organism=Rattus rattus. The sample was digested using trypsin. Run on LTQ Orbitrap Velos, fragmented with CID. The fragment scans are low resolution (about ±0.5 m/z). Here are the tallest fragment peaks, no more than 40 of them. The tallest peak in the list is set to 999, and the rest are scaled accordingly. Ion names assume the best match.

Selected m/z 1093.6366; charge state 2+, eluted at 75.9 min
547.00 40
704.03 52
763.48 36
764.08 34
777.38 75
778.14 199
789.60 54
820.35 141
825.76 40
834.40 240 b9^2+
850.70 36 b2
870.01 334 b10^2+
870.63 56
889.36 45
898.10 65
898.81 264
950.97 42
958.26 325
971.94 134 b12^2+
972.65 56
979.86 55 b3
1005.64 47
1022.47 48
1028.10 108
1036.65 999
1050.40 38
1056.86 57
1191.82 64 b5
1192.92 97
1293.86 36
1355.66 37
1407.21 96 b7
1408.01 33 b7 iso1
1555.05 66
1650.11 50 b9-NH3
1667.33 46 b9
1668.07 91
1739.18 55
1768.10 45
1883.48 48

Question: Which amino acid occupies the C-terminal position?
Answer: Residue: proline (P).

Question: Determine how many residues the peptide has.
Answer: The peptide is 14 residues long.

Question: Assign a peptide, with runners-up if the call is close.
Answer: [iTRAQ8plex]-LK[iTRAQ8plex]EIVTNFLAGFEP
Certainty: secure

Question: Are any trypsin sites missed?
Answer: Number missed: 1, directly after K2.

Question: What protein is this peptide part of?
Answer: ATP synthase F(1) complex subunit alpha, mitochondrial (Atp5f1a, P15999, Rattus norvegicus), residues 540 to 553; the same sequence is also encoded elsewhere (other genes: 1).

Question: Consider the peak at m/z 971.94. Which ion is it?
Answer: The identity of the m/z 971.94 peak is b12^2+: the first 12 residues (LKEIVTNFLAGF), charge 2+.